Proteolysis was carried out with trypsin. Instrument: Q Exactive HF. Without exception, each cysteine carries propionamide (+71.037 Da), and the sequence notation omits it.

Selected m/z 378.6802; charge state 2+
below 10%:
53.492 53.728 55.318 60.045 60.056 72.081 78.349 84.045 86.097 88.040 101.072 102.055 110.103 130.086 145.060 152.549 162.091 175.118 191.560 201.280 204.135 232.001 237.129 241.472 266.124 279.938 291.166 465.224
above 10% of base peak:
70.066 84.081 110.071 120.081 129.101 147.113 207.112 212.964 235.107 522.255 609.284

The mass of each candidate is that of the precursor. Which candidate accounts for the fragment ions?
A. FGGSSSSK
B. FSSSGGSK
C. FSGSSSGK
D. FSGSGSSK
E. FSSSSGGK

Answer: C, FSGSSSGK. Matched ions (b and y): 2 for A, 5 for B, 7 for C, 5 for D and 5 for E.

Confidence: 0.99
Ions assigned:
60.045 → imm. S
84.081 → imm. K-17
120.081 → imm. F
129.101 → y1-18
130.086 → y1-17
145.060 → int SG
147.113 → y1
204.135 → y2
207.112 → a2
235.107 → b2
291.166 → y3
465.224 → y5
522.255 → y6
609.284 → y7